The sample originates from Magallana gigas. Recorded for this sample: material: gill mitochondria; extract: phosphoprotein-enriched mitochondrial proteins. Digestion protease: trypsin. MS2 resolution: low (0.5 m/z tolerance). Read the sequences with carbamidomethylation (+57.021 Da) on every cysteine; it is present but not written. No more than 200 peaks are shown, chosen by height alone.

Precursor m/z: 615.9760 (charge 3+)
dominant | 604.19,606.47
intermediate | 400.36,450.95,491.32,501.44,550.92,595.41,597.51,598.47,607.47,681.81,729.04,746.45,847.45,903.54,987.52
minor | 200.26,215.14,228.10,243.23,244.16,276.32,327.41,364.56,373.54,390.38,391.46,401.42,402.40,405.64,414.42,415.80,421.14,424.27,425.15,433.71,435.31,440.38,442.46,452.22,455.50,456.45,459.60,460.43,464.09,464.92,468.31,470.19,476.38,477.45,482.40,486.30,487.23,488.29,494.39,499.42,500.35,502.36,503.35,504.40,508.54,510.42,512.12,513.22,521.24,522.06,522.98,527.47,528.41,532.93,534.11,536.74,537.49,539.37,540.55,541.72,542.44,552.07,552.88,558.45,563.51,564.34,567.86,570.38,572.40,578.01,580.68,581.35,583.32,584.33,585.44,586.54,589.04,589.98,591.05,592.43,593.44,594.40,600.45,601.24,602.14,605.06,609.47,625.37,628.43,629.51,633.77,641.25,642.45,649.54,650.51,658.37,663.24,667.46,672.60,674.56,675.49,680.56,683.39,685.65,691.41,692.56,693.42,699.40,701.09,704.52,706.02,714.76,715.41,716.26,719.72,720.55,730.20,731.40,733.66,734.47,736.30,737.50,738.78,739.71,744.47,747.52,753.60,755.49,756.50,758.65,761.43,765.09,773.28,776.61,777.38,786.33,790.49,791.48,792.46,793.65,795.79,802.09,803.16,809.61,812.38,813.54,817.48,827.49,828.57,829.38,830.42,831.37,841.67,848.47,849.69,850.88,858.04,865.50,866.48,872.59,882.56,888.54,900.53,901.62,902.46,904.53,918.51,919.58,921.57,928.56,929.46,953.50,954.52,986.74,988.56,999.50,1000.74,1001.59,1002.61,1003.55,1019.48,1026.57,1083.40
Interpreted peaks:
* 503.35 = y4
* 746.45 = y6
* 847.45 = y7
* 918.51 = y8
* 400.36 = b4
* 756.50 = b7
* 827.49 = b8
* 928.56 = b9
* 999.50 = b10
* 550.92 = b11++
* 729.04 = b14++
* 450.95 = y8-H2O++
* 501.44 = y9-H2O++
* 491.32 = b10-H2O++
* 401.42 = b4 isotope
* 504.40 = y4 isotope
* 747.52 = y6 isotope
* 828.57 = b8 isotope
* 848.47 = y7 isotope
* 919.58 = y8 isotope
* 929.46 = b9 isotope
Putative IDs: {"GDKVIQDATATQDINEK": "very high"}
Mods: none
Backbone bonds with an ion: 8 of 16
Precursor neutral mass: 1844.906 Da
Order not fixed by the main ion series: G1-V4, I5-D7, Q12-D13, N15-K17